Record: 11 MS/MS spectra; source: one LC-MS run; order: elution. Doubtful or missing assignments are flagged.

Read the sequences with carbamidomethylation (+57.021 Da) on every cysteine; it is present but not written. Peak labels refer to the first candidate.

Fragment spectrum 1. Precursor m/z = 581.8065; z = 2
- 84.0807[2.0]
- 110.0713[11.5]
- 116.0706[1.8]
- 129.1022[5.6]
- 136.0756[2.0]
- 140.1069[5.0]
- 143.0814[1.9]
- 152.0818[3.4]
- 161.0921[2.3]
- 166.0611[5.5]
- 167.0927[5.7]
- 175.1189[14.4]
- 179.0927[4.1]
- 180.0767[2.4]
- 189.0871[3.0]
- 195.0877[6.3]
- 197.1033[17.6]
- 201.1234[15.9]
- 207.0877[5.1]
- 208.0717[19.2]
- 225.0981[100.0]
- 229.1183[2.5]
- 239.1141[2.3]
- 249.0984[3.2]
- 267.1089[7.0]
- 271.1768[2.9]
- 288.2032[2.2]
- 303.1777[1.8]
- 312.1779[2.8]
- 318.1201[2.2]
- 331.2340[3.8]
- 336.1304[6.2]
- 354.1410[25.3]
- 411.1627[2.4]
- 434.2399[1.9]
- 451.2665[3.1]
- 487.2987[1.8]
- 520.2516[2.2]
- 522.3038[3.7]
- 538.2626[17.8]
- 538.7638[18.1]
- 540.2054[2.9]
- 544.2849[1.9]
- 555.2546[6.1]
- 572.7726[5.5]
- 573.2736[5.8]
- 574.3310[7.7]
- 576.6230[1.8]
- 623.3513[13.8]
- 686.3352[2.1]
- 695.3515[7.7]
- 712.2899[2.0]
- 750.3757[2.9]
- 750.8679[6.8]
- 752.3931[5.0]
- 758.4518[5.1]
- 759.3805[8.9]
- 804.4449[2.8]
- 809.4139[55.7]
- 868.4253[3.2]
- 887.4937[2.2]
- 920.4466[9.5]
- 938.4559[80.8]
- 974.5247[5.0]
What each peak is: y1 = 175.1189, y2 = 303.1777, y3 = 487.2987, y4 = 574.3310, y5 = 758.4518, y6 = 887.4937, y7 = 974.5247, b2 = 189.0871, a2 = 161.0921
Best candidate: STSEK[+56.0262]SK[+56.0262]QR
Conf.: low

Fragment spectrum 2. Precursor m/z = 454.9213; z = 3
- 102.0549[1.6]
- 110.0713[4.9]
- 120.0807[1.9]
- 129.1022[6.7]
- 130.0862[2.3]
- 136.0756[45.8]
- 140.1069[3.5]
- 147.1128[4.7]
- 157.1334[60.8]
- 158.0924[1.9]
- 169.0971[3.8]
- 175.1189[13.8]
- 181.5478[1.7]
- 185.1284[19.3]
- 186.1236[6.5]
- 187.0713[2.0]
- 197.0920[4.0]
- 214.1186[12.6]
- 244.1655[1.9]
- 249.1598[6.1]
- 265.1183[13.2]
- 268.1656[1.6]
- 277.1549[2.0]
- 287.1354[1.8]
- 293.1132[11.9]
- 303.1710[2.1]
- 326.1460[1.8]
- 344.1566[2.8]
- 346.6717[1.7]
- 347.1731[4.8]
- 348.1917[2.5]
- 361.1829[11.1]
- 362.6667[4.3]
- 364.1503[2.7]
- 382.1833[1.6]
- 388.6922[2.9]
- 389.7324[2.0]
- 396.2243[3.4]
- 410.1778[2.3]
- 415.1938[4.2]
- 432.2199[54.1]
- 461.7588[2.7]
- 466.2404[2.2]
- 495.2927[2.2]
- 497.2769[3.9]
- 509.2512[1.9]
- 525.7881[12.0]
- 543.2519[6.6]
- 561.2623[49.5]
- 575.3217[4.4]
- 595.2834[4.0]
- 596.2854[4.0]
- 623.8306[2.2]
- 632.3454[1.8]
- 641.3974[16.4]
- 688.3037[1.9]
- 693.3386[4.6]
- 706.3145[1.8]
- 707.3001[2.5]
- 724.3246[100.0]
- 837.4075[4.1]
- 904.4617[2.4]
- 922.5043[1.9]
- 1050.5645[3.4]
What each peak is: y1 = 147.1128, y5 = 641.3974, y6++ = 389.7324, y8 = 922.5043, y8++ = 461.7588, y9++ = 497.2769, y10 = 1050.5645, y10++ = 525.7881, y11++ = 575.3217, y12++ = 632.3454, b2 = 214.1186, y1-H2O = 129.1022, y1-NH3 = 130.0862, y12-NH3++ = 623.8306, b2-NH3 = 197.0920, a2 = 186.1236, H immonium = 110.0713
Best candidate: VNVGAGSHPNK[+56.0262]VK
Conf.: low

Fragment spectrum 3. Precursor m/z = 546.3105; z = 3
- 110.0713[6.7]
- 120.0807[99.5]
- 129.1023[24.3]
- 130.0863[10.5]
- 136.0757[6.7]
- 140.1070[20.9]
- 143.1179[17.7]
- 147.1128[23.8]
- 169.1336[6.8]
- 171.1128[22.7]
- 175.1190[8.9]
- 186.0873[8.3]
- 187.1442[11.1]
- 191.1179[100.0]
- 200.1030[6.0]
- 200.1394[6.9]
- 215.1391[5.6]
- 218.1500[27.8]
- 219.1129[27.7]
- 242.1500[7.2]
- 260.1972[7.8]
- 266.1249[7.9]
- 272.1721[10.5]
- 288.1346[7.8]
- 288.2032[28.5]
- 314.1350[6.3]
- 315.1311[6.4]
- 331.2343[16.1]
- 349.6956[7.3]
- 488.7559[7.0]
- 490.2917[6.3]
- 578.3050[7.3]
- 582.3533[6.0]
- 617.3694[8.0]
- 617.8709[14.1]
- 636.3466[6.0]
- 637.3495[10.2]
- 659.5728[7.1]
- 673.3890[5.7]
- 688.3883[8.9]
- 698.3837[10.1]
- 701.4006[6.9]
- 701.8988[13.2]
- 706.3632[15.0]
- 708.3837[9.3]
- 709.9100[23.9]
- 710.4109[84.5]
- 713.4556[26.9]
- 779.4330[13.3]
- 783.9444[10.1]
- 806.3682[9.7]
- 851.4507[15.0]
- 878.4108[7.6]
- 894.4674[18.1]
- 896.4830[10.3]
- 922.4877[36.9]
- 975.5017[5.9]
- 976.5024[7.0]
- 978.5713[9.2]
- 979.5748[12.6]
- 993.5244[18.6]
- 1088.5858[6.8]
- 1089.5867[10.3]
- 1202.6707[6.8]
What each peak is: y1 = 147.1128, y2 = 218.1500, y3 = 331.2343, y7 = 713.4556, y9 = 978.5713, y11++ = 617.3694, y13++ = 709.9100, b2 = 219.1129, y1-H2O = 129.1023, y1-NH3 = 130.0863, y2-H2O = 200.1394, y13-NH3++ = 701.4006, a2 = 191.1179, H immonium = 110.0713, F immonium = 120.0807
Best candidate: AFGQAK[+56.0262]HQPTAIIAK
Conf.: fairly high
Elemental formula: C75H121N21O20 | Intensity explained: 41% | Order not shown by the fragments: A1-F2, G3-Q4, A5-K6, H7-Q8, P9-I12

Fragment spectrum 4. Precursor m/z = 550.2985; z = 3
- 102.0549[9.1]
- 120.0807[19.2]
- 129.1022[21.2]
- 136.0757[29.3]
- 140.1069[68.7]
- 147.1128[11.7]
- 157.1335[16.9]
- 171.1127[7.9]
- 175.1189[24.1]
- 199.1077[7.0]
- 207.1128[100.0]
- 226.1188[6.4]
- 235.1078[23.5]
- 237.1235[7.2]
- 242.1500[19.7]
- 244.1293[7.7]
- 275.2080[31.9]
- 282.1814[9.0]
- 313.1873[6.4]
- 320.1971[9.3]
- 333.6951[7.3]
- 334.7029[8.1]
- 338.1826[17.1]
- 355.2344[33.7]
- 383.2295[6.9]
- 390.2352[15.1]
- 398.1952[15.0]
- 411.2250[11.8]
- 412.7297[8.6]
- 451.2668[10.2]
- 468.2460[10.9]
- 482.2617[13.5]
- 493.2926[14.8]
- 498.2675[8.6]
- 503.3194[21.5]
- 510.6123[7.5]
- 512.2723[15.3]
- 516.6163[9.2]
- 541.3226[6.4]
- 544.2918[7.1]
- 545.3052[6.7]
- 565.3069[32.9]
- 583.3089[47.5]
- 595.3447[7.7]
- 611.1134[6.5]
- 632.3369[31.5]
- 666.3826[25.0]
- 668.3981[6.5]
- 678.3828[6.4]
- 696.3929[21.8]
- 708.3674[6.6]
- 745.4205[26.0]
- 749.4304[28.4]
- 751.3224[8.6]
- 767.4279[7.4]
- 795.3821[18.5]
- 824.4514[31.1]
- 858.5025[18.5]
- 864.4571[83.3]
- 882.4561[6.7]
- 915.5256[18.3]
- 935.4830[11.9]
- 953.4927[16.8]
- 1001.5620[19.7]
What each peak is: y1 = 147.1128, y2 = 275.2080, y3 = 390.2352, y4 = 503.3194, y5 = 666.3826, y5++ = 333.6951, y6 = 767.4279, y7 = 824.4514, y7++ = 412.7297, y8 = 953.4927, y13+++ = 516.6163, b2 = 199.1077, b3 = 383.2295, b4 = 512.2723, b5 = 583.3089, b6 = 696.3929, b8 = 882.4561, y1-H2O = 129.1022, y8-H2O = 935.4830, y8-H2O++ = 468.2460, b6-H2O = 678.3828, a2 = 171.1127, a3 = 355.2344, a6 = 668.3981, precursor-H2O+++ = 544.2918, internal DK = 244.1293, internal PK[+56.0262] = 282.1814, internal PK[+56.0262]E = 411.2250, internal PK[+56.0262]EA = 482.2617, internal PK[+56.0262]EAI = 595.3447, E immonium = 102.0549, Y immonium = 136.0757
Best candidate: TPK[+56.0262]EAIEGTYIDKK
Conf.: low

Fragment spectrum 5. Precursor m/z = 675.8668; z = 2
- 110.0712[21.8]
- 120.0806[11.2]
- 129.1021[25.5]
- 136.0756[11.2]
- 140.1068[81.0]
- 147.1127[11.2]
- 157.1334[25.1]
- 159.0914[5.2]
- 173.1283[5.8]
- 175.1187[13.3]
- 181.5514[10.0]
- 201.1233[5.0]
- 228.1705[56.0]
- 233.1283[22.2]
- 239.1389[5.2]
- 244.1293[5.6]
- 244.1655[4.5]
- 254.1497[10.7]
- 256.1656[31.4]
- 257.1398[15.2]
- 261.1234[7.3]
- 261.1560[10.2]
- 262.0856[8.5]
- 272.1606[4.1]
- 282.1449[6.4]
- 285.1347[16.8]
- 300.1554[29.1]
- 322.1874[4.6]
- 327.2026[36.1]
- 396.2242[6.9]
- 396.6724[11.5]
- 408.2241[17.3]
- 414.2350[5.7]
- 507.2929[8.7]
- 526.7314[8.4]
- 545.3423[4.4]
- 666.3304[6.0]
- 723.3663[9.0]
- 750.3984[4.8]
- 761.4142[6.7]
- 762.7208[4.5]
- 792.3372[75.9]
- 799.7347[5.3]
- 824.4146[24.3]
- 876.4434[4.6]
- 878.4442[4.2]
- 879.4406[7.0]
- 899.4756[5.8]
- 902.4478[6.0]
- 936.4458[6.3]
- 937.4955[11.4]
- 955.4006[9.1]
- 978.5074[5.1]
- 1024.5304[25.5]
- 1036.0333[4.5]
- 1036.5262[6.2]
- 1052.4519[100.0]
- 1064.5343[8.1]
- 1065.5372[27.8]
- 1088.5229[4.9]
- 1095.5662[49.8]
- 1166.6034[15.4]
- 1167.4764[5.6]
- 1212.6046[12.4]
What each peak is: y1 = 147.1127, y2 = 261.1560, y3 = 408.2241, y4 = 507.2929, y6 = 723.3663, y7 = 824.4146, y8 = 937.4955, y9 = 1024.5304, y10 = 1095.5662, y11 = 1166.6034, b2 = 256.1656, b3 = 327.2026, b4 = 414.2350, y1-H2O = 129.1021, y2-NH3 = 244.1293, b2-NH3 = 239.1389, b4-H2O = 396.2242, a1 = 157.1334, a2 = 228.1705, internal ASI-H2O = 254.1497, internal ASI = 272.1606, F immonium = 120.0806
Best candidate: K[+56.0262]AASITSEVFNK
Conf.: fairly high
Elemental formula: C60H99N15O20 | Intensity explained: 40% | Order not shown by the fragments: S7-E8

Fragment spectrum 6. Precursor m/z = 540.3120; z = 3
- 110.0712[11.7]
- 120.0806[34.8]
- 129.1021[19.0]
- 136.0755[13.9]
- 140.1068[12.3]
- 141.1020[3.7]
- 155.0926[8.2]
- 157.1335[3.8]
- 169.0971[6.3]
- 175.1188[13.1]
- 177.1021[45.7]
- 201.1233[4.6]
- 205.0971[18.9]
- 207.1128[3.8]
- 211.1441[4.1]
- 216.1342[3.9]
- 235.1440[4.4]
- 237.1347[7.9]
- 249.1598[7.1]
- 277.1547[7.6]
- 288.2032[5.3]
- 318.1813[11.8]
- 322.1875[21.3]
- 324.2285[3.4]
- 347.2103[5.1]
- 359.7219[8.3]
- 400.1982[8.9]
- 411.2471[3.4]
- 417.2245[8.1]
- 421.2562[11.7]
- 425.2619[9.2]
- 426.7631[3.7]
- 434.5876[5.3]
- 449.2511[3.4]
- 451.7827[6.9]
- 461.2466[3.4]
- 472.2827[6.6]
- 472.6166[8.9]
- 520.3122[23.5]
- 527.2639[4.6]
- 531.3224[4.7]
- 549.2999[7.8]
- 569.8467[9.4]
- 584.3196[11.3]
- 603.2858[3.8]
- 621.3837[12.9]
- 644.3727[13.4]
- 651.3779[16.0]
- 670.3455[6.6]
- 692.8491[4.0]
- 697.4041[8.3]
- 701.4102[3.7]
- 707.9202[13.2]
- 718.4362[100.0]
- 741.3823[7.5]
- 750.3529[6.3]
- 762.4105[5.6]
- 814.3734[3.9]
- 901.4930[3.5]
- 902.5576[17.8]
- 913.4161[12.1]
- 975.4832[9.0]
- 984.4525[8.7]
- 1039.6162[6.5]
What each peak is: y1 = 175.1188, y2 = 288.2032, y3 = 425.2619, y5 = 621.3837, y6 = 718.4362, y6++ = 359.7219, y7 = 902.5576, y7++ = 451.7827, y8 = 1039.6162, y8++ = 520.3122, y9++ = 569.8467, y10++ = 651.3779, y10+++ = 434.5876, y11++ = 707.9202, y11+++ = 472.2827, b2 = 205.0971, b3 = 318.1813, b7 = 901.4930, y6-NH3 = 701.4102, a2 = 177.1021, internal VH = 237.1347, internal IY-CO = 249.1598, internal IY = 277.1547, internal HK[+56.0262] = 322.1875, internal YVH = 400.1982, internal VHK[+56.0262] = 421.2562, internal YVHK[+56.0262] = 584.3196, H immonium = 110.0712, F immonium = 120.0806, Y immonium = 136.0755, y11+++ 13C = 472.6166
Best candidate: GFIYVHK[+56.0262]PPVHIR
Conf.: fairly high
Elemental formula: C79H119N21O16 | Intensity explained: 70% | Order not shown by the fragments: G1-F2, P9-V10

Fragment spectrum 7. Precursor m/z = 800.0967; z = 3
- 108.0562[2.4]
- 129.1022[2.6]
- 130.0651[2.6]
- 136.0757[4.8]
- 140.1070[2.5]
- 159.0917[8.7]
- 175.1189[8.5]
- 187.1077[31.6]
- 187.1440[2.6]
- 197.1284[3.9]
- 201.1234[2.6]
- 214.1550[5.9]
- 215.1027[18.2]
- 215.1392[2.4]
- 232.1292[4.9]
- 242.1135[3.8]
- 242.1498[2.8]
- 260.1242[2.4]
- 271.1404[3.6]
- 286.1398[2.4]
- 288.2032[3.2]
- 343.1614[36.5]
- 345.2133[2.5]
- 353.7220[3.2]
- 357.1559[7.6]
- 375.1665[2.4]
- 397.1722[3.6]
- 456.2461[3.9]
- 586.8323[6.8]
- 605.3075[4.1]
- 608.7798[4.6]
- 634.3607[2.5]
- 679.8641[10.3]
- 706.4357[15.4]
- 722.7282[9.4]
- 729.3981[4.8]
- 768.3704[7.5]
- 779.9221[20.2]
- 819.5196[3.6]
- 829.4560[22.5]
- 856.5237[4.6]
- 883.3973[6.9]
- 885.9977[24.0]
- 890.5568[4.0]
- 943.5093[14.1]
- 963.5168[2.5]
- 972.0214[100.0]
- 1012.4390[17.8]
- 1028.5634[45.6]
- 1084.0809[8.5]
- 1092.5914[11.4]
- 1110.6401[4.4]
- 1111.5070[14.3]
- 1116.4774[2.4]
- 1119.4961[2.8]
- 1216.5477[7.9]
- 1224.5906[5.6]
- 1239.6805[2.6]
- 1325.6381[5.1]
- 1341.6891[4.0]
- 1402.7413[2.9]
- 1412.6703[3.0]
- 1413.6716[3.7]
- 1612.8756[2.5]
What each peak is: y1 = 175.1189, y7 = 856.5237, y9++ = 586.8323, y11++ = 679.8641, y12++ = 729.3981, y13++ = 779.9221, y14++ = 829.4560, y15++ = 885.9977, y16++ = 943.5093, y17++ = 972.0214, y18++ = 1028.5634, y19++ = 1092.5914, b2 = 215.1027, b3 = 343.1614, b4 = 456.2461, y11-NH3 = 1341.6891, y17-NH3++ = 963.5168, y19-NH3++ = 1084.0809, a2 = 187.1077, internal VT = 201.1234, internal QI-CO = 214.1550, internal QI = 242.1498, internal IGD = 286.1398
Best candidate: DVQIGDIVTVGECRPLSK[+56.0262]TVR
Conf.: medium

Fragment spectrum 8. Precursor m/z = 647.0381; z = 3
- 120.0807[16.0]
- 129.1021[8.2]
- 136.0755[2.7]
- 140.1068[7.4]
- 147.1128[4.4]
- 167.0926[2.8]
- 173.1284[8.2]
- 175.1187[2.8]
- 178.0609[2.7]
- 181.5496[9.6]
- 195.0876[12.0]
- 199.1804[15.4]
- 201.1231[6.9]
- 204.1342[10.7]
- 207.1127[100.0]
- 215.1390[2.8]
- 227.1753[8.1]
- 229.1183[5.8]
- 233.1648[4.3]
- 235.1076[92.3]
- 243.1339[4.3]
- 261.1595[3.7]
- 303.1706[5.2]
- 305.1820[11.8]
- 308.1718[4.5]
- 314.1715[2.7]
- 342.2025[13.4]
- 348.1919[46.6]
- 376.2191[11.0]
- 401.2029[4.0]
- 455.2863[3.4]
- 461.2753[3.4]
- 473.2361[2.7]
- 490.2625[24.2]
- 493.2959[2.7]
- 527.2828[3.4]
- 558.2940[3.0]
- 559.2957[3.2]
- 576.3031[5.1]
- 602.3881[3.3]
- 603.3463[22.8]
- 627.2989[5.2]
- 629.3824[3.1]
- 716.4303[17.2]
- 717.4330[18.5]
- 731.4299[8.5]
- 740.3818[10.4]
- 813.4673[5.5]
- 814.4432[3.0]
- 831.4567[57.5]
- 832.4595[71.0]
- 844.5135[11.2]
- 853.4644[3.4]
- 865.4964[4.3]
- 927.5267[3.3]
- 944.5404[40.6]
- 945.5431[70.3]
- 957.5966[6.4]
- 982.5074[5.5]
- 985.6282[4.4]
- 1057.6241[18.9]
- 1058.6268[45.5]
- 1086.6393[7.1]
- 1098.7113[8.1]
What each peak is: y1 = 147.1128, y5 = 602.3881, y6 = 731.4299, y7 = 844.5135, y8 = 957.5966, y9 = 1086.6393, y14++ = 813.4673, b2 = 314.1715, b3 = 401.2029, b5 = 627.2989, b6 = 740.3818, b7 = 853.4644, b8 = 982.5074, y1-H2O = 129.1021
Best candidate: K[+56.0262]ESPELLELIEDLKVK
Conf.: low

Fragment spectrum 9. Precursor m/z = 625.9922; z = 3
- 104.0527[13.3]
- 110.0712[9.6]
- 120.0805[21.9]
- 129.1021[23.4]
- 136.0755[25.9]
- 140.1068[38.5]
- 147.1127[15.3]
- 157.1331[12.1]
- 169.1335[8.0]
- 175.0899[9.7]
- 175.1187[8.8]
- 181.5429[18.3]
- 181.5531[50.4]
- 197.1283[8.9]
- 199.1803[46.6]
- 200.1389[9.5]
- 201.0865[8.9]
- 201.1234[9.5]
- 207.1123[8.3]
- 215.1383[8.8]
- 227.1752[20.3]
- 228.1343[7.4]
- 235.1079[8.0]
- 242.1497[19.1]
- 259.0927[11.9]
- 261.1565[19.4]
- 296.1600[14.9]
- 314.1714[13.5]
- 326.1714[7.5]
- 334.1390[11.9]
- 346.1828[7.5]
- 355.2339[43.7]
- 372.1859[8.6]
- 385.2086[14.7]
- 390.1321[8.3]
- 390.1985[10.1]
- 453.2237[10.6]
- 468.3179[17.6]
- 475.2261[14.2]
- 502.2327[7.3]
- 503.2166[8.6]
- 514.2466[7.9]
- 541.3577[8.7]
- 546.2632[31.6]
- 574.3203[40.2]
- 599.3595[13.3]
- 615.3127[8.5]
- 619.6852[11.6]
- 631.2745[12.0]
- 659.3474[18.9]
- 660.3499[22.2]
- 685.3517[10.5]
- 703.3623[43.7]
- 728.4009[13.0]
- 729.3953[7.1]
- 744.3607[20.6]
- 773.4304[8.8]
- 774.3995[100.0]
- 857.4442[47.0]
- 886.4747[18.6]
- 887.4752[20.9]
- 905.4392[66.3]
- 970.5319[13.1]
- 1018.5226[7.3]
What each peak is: y1 = 147.1127, y2 = 261.1565, y3 = 390.1985, y4 = 574.3203, y5 = 703.3623, y6 = 774.3995, y7 = 905.4392, y7++ = 453.2237, y8 = 1018.5226, b2 = 227.1752, b3 = 355.2339, b4 = 468.3179, b5 = 599.3595, b6 = 728.4009, b7 = 857.4442, b8 = 970.5319, y1-H2O = 129.1021, y3-H2O = 372.1859, y5-H2O = 685.3517, a2 = 199.1803, internal AE = 201.0865, internal IQ = 242.1497, internal EE = 259.0927, internal EK[+56.0262]-H2O = 296.1600, internal EK[+56.0262] = 314.1714, internal AEK[+56.0262] = 385.2086, internal MEE = 390.1321, internal QLME = 502.2327, internal LMEE = 503.2166, M immonium = 104.0527
Best candidate: LIQLMEEIMAEK[+56.0262]ENK isolated at M+1
Conf.: fairly high
Elemental formula: C81H139N19O27S2 | Intensity explained: 58% | Order not shown by the fragments: none

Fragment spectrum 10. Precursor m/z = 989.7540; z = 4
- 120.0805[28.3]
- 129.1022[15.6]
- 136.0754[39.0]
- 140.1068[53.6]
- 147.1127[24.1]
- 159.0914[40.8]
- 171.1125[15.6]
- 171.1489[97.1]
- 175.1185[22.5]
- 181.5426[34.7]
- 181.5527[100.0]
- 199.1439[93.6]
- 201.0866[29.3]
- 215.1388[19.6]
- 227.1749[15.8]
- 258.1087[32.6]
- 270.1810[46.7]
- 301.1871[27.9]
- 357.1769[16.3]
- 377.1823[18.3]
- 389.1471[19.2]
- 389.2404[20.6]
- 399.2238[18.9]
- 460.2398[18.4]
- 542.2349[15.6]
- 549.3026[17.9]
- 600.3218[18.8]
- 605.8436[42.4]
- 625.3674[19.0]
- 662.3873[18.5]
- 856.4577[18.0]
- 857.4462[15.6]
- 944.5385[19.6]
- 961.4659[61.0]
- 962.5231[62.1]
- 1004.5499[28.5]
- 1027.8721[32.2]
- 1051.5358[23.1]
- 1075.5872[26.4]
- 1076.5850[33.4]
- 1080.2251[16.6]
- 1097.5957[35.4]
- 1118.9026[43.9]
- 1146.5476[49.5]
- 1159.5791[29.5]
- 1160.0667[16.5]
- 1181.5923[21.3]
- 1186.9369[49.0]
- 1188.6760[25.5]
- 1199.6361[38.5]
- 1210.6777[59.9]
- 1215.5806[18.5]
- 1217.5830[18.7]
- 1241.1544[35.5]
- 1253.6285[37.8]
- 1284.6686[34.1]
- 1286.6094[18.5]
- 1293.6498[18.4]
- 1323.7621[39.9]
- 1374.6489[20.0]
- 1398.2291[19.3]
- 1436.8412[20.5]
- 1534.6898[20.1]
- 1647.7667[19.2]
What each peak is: y1 = 147.1127, y3 = 389.2404, y5 = 625.3674, y8 = 1004.5499, y9 = 1075.5872, y10 = 1188.6760, y21++ = 1241.1544, y22++ = 1284.6686, y24++ = 1398.2291, y29+++ = 1080.2251, b2 = 199.1439, b3 = 270.1810, b4 = 399.2238, y1-H2O = 129.1022, a2 = 171.1489, internal AEG = 258.1087, internal VAEG = 357.1769, F immonium = 120.0805, Y immonium = 136.0754, y9 13C = 1076.5850
Best candidate: VVAEGFDSAN[+0.9840]GINISPDDKYIYVADILAHEIHVLEK
Conf.: medium

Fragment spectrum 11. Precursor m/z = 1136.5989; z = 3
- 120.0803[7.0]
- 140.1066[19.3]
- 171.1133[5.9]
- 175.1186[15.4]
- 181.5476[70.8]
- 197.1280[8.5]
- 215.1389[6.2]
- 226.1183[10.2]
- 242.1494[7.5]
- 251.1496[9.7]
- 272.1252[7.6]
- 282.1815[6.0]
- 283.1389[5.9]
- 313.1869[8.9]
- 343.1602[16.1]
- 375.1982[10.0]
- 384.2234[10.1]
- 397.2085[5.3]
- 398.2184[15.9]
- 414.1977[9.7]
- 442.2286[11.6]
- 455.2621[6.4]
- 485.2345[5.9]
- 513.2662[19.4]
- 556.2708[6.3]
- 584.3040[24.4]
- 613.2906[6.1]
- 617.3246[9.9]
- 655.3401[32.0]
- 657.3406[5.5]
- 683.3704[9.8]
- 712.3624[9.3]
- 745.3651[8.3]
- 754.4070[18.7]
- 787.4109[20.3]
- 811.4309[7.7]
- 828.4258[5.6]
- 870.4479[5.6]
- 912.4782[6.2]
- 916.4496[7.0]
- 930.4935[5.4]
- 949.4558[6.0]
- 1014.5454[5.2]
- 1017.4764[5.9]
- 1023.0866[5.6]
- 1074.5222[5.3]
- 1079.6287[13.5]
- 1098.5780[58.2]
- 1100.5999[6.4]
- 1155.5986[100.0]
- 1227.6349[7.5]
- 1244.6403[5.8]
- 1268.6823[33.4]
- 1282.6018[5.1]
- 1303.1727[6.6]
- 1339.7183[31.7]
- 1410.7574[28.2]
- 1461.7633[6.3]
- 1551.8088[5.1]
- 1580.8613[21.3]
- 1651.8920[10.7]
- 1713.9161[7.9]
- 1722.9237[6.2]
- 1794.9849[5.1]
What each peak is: y1 = 175.1186, y3 = 375.1982, y5 = 617.3246, y7 = 930.4935, y9 = 1098.5780, y10 = 1155.5986, y11 = 1268.6823, y12 = 1339.7183, y13 = 1410.7574, y15 = 1580.8613, y16 = 1651.8920, y17 = 1722.9237, b3 = 272.1252, b4 = 343.1602, b5 = 442.2286, b6 = 513.2662, b7 = 584.3040, b8 = 655.3401, b9 = 754.4070, b10 = 811.4309, b11 = 912.4782, internal AV = 171.1133, internal GPA = 226.1183, internal AVA = 242.1494, internal AVAA = 313.1869
Best candidate: AAEAVAAAVGTGATTAAVMAAAGIAAIGPAK[+56.0262]ELEAER
Conf.: fairly high
Elemental formula: C146H247N41O50S | Intensity explained: 58% | Order not shown by the fragments: A1-E3, G12-A20, G23-I24, P29-A30, K31-E32, L33-E34, A35-E36

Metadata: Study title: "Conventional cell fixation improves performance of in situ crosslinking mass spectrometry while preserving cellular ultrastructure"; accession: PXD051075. Species in the dataset: Escherichia coli and Homo sapiens. Proteins were cut into peptides with trypsin. MS instrument: Orbitrap Eclipse | fragmentation: HCD.